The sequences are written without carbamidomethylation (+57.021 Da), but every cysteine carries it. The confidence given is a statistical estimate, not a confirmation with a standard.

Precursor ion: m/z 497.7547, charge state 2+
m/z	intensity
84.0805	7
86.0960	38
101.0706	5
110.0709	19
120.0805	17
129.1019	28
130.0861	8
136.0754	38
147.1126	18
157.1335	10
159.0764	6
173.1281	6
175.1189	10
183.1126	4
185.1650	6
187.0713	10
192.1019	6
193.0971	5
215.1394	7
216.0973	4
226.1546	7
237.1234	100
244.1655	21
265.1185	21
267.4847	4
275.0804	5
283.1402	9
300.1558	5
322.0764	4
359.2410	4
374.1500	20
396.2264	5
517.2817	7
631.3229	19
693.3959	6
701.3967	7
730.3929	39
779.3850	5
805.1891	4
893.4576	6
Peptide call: TYVNCLPK (99%)
Mods: only the fixed ones; Formula: C44H71N11O13S; Backbone bonds with an ion: 6 of 7; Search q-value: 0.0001; Measured neutral mass: 993.495 Da
Peak assignments: a2 237.1234; y6 730.3929; immonium L/I 86.0960; immonium Y 136.0754; y1-H2O 129.1019; y2 244.1655; b2 265.1185; internal VNC 374.1500; y5 631.3229; y1 147.1126; y1-NH3 130.0861; y4 517.2817; immonium K-NH3 84.0805; y2-H2O 226.1546; y7 893.4576; internal NC 275.0804

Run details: Species sampled: Prevotella intermedia ATCC 25611 = DSM 20706. Experimental condition: strain: ATCC 25611; medium: brain-heart infusion and tryptic soy broth with hemin, vitamin K and cysteine; time: 24 h growth. Digestion: trypsin. Data were collected on Orbitrap Fusion Lumos.